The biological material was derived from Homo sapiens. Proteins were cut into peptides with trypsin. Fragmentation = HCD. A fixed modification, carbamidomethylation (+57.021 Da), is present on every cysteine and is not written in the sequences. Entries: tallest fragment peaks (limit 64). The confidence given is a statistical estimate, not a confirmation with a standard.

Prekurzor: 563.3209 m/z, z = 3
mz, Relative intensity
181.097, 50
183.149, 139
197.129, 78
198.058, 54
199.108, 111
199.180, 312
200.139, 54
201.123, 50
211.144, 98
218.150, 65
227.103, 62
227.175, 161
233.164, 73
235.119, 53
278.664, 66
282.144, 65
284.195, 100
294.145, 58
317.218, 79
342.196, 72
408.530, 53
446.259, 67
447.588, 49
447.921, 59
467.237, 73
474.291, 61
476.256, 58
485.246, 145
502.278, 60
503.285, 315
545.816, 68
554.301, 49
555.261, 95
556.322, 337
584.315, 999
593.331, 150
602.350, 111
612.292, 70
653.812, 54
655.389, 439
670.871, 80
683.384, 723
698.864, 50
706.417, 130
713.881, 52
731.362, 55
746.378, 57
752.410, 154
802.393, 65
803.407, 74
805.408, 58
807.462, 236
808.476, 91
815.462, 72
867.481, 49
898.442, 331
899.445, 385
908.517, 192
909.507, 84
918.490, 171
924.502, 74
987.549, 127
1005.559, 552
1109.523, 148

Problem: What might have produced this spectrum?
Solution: SRPGSVVPTTLFQ[Deamidated]GIK
Estimated probability: 0.99

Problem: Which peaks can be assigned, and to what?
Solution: 317.22 y3 | 446.26 y4 | 593.33 y5 | 706.42 y6 | 807.46 y7 | 908.52 y8 | 1005.56 y9 | 503.29 y9++ | 602.35 y11++ | 485.25 b5 | 584.32 b6 | 683.38 b7 | 342.20 b7++ | 987.55 y9-H2O | 467.24 b5-H2O | 556.32 a6 | 655.39 a7 | 181.10 int PT-H2O | 197.13 int VP | 199.11 int PT

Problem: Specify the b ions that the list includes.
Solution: b5, b6 and b7.

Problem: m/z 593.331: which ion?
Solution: The peak at m/z 593.331 is the ion y5, which here means the last 5 residues (FQGIK), charge 1+.

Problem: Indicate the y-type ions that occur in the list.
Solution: y3, y4, y5, y6, y7, y8, y9 and y11.

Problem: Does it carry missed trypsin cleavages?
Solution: No, none.